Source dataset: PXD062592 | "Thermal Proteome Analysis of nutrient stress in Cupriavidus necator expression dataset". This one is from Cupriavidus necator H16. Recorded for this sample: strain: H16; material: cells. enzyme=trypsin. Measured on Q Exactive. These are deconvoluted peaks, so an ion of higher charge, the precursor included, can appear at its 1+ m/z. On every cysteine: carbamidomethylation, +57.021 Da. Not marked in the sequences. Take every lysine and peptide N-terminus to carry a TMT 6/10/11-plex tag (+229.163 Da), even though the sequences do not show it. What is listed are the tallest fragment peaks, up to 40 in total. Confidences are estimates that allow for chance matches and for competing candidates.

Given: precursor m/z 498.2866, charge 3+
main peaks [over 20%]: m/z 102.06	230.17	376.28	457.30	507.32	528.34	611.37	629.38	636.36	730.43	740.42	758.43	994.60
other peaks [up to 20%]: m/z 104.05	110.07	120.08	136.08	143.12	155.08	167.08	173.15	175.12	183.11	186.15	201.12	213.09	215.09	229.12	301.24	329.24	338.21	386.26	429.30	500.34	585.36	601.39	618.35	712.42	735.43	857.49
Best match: VGAATEVEMK
Est. probability: 99%
Runners-up: none
PTMs: only the fixed ones
Chemical formula: C59[13C]8H115N13[15N]2O20S
Theoretical neutral mass: 1491.8373 Da
Explained intensity: 86%
Bonds covered: 9 of 9
Precursor neutral mass: 1491.838 Da
Stretches of unproven order: none
Annotated peaks:
mz,ion
376.28,y1
507.32,y2
636.36,y3
735.43,y4
329.24,b1
386.26,b2
457.30,b3
528.34,b4
629.38,b5
758.43,b6
857.49,b7
618.35,y3-H2O
611.37,b5-H2O
740.42,b6-H2O
301.24,a1
429.30,a3
500.34,a4
601.39,a5
730.43,a6
201.12,internal EV-CO
229.12,internal EV
102.06,Imm-E
104.05,Imm-M
230.17,cleaved tag